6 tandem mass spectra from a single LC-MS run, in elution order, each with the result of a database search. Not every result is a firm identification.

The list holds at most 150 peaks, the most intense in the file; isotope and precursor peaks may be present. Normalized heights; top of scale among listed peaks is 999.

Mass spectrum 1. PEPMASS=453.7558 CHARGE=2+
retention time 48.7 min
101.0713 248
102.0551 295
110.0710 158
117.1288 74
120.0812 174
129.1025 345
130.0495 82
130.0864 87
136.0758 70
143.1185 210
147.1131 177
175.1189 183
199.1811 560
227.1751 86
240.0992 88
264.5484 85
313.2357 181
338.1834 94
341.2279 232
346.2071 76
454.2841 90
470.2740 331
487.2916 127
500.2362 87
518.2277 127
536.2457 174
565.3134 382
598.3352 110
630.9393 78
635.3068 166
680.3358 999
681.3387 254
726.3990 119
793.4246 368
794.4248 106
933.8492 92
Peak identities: y1 = 175.1189 | y2 = 338.1834 | y4 = 565.3134 | y5 = 680.3358 | y6 = 793.4246 | b2 = 227.1751 | a2 = 199.1811 | immonium Q = 101.0713 | immonium Y = 136.0758 | y5 isotope = 681.3387 | y6 isotope = 794.4248
Proposed peptide: IIDQVYR, probability 0.85

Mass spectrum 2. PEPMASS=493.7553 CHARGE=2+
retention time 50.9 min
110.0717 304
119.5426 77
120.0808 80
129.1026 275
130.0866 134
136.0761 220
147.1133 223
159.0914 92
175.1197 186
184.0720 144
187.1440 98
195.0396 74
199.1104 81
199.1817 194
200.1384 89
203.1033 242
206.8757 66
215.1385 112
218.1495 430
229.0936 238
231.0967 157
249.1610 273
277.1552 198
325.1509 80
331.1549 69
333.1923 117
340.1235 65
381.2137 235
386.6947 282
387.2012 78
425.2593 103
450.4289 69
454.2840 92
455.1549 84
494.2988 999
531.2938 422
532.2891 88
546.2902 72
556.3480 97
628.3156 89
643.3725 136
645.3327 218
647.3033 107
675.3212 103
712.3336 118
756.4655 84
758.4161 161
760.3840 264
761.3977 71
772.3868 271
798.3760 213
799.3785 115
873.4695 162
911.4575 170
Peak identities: y1 = 147.1133 | y2 = 333.1923 | y4 = 531.2938 | y5 = 645.3327 | y6 = 758.4161 | b2 = 229.0936 | y1-H2O = 129.1026 | y1-NH3 = 130.0866 | y5-NH3 = 628.3156 | b3-NH3 = 325.1509 | immonium W = 159.0914
Proposed peptide: NNLNPTWK, probability 0.90

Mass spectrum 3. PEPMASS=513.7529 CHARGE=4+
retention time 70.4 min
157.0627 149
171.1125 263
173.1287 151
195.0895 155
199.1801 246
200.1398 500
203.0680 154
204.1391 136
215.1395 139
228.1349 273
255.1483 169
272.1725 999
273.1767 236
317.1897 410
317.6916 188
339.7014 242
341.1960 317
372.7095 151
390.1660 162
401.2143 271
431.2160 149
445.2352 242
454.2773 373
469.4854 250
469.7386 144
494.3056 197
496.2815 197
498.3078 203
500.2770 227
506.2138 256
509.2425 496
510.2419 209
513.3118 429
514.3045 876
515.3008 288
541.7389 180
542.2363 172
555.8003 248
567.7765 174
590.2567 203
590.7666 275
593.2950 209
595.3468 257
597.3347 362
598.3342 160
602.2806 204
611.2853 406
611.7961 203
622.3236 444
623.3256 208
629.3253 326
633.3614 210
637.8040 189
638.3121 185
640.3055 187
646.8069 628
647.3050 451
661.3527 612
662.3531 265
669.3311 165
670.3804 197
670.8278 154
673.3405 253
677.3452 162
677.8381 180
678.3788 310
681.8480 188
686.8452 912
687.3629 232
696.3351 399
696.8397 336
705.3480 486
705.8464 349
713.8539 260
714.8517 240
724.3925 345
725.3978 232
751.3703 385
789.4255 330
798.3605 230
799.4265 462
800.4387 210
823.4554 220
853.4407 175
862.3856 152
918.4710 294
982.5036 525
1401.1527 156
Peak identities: y2 = 272.1725 | y3 = 401.2143 | y8 = 918.4710 | b9^2+ = 567.7765 | b10^2+ = 611.2853 | b11^2+ = 646.8069 | b12^2+ = 696.3351 | y2-NH3 = 255.1483 | y4-H2O = 496.2815 | y5-CH4SO = 597.3347 | b10-H2O^2+ = 602.2806 | b11-H2O^2+ = 637.8040 | parent-H2O^4+ = 509.2425 | internal M(+15.99)LE = 390.1660 | y2 isotope = 273.1767 | y5-CH4SO isotope = 598.3342 | b11^2+ isotope = 647.3050 | b12^2+ isotope = 696.8397
Proposed peptide: IPHWERGEESAVM(+15.99)LEPR, probability 0.90

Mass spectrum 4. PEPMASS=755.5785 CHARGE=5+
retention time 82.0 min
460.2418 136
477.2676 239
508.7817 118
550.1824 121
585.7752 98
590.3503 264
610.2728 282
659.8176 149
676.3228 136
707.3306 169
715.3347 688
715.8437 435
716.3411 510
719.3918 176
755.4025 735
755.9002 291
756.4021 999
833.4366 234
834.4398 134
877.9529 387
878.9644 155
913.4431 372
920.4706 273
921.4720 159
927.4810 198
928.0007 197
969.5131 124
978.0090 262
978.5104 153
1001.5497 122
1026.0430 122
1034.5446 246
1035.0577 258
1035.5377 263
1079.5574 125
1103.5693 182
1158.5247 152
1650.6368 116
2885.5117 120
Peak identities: y4 = 477.2676 | y5 = 590.3503 | y6 = 719.3918 | y7 = 833.4366 | y8 = 920.4706 | b10^2+ = 610.2728 | y4-NH3 = 460.2418 | y7 isotope = 834.4398 | y8 isotope = 921.4720
Proposed peptide: IQVHYYEDGNVQLVSHKDVQDSVTVSNEIQTTK, probability 0.60

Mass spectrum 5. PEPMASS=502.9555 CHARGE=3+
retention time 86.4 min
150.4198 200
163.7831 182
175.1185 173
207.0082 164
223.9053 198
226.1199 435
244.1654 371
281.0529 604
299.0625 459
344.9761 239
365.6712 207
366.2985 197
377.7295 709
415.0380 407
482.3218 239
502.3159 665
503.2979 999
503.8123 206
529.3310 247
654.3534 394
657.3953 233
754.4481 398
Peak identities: y2 = 244.1654 | y5 = 529.3310 | y6 = 657.3953 | y7 = 754.4481 | y7^2+ = 377.7295 | b7 = 654.3534
Proposed peptide: LPSAEVGVPQVSVPK, probability 0.90

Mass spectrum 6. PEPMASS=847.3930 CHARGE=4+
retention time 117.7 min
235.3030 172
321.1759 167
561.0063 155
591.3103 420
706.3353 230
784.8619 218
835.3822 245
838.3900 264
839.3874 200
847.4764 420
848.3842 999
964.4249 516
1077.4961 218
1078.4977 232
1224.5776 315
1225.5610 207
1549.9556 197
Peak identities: y3 = 321.1759 | y7 = 706.3353 | y8 = 835.3822 | y9 = 964.4249 | y10 = 1077.4961 | y11 = 1224.5776 | b5 = 591.3103 | b15^2+ = 838.3900 | y10 isotope = 1078.4977
Proposed peptide: VITNYFSAHDNDANLQMDIFLEEDGNVSSK, probability 0.90

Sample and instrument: Species of origin: Mus musculus. Proteolysis was carried out with trypsin. Acquisition details: instrument Orbitrap Exploris 480, fragmentation HCD.